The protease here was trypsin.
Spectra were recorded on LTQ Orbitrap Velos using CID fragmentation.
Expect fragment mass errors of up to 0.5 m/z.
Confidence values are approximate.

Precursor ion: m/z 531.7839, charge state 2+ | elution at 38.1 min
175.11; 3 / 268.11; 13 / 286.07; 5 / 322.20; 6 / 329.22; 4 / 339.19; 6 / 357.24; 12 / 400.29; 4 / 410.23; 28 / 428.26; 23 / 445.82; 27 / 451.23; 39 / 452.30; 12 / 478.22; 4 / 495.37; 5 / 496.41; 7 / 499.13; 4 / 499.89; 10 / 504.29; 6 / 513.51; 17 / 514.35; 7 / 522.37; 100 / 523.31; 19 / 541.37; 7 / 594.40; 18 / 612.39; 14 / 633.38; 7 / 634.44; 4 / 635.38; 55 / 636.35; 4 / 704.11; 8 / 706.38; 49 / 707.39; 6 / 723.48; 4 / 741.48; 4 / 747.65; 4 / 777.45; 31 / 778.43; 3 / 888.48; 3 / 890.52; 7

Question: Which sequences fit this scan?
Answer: ATIAALAEM(+15.99)R, confident

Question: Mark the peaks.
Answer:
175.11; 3 y1 / 268.11; 13 b3-H2O / 286.07; 5 b3 / 322.20; 6 y2 / 329.22; 4 a4 / 339.19; 6 b4-H2O / 357.24; 12 b4 / 400.29; 4 a5 / 410.23; 28 b5-H2O / 428.26; 23 b5 / 445.82; 27 y8²⁺ / 451.23; 39 y3 / 452.30; 12 y3 M+1 / 478.22; 4 none / 495.37; 5 none / 496.41; 7 y9²⁺ / 499.13; 4 none / 499.89; 10 none / 504.29; 6 y4-H2O / 513.51; 17 none / 514.35; 7 none / 522.37; 100 y4 / 523.31; 19 none / 541.37; 7 b6 / 594.40; 18 b7-H2O / 612.39; 14 b7 / 633.38; 7 none / 634.44; 4 none / 635.38; 55 y5 / 636.35; 4 y5 M+1 / 704.11; 8 none / 706.38; 49 y6 / 707.39; 6 y6 M+1 / 723.48; 4 b8-H2O / 741.48; 4 b8 / 747.65; 4 none / 777.45; 31 y7 / 778.43; 3 y7 M+1 / 888.48; 3 b9 / 890.52; 7 y8

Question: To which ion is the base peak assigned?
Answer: At m/z 522.37 the ion is y4, which denotes the last 4 residues (AEMR), charge 1+.

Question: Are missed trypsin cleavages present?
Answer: No missed sites.